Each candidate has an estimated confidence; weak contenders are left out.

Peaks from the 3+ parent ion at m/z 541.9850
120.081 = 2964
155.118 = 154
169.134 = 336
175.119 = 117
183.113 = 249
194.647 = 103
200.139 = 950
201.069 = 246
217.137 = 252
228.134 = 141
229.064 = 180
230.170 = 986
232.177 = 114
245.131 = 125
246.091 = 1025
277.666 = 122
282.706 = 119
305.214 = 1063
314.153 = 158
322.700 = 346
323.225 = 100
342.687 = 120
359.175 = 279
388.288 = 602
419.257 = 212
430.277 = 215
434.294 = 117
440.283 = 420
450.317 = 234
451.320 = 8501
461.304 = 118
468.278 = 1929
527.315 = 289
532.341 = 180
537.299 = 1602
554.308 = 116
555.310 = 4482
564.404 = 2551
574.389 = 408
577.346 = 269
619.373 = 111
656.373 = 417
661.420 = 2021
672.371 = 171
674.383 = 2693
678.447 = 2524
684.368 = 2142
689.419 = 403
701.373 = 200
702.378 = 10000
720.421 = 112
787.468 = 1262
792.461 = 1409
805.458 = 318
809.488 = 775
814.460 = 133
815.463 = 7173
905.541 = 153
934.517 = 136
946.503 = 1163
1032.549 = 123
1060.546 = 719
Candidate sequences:
- (+304.21)-YSFLMNLK(+304.21): 0.99
Modified residues: a TMTpro tag on the N-terminus and a TMTpro tag on K8
Monoisotopic mass: 1622.9351 Da
Error: -1.2 ppm
From protein: Unconventional myosin-Ic (MYO1C, A0A9F2R652)
Observed mass: 1622.933 Da
Order taken from the database: none
Annotated peaks: b3 702.378, y1 451.320, b4 815.463, b2 555.310, imm F 120.081, a3 674.383, y2 564.404, y3 678.447, b3-H2O 684.368, y3-NH3 661.420, b1 468.278, b2-H2O 537.299, y4-NH3 792.461, a4 787.468, b5 946.503, tag ion 305.214, internal-MN 246.091, internal-NL-CO 200.139, y4 809.488, b6 1060.546, a1 440.283, a2 527.315, internal-LMN 359.175, internal-LM-CO 217.137, y5-NH3 905.541, internal-NL 228.134, internal-LM 245.131, a6 1032.549, y2^2 282.706, y1-NH3 434.294

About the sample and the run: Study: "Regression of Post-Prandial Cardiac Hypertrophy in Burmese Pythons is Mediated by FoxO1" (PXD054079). The sample analysed here came from Python bivittatus. Sample conditions: material: heart ventricle tissue; mixed: pooled feeding timepoints (TMT multiplex). The digest was prepared with trypsin. Mass spectrometer: Q Exactive HF-X. The peak lists were processed by MaxQuant, which moves fragments of known charge to their 1+ m/z.